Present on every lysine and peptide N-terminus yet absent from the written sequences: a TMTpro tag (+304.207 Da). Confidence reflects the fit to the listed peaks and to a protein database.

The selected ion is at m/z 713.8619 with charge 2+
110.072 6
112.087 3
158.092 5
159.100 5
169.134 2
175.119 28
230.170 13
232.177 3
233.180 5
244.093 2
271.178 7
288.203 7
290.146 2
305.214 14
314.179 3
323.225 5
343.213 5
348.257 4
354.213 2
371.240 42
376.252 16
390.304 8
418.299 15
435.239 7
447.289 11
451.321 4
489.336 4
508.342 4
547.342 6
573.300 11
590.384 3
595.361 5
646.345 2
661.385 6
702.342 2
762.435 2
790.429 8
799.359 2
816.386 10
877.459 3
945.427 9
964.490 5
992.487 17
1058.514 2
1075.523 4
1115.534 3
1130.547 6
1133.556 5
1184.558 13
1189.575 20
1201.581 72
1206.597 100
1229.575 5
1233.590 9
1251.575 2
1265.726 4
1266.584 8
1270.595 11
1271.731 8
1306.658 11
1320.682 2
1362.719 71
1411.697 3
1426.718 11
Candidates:
1. IENESDM[Oxidation]IR (99%)
Mods: oxidation on M7 | Monoisotopic mass: 1425.7094 Da | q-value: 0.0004 | Order not shown by the fragments: none
Assigned peaks: 371.240 y(3)-CH4SO; 175.119 y(1); 992.487 b(6); 418.299 b(1); 305.214 intact tag; 1426.718 prec; 573.300 y(5)-CH4SO; 816.386 y(7)-CH4SO; 945.427 y(8)-CH4SO; 390.304 a(1); 790.429 b(4); 288.203 y(2); 271.178 y(2)-NH3; 435.239 y(3); 661.385 b(3); 547.342 b(2); 964.490 a(6); 158.092 y(1)-NH3; 1075.523 b(7)-CH4SO; 877.459 b(5); 112.087 imm(R-NH3); 702.342 y(6)-CH4SO; 762.435 a(4)

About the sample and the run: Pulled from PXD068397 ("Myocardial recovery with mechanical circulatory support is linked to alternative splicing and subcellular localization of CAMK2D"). Taxonomy: Homo sapiens. Cleaved with trypsin. Spectrometer: Q Exactive HF-X. These are deconvoluted peaks, so an ion of higher charge, the precursor included, can appear at its 1+ m/z.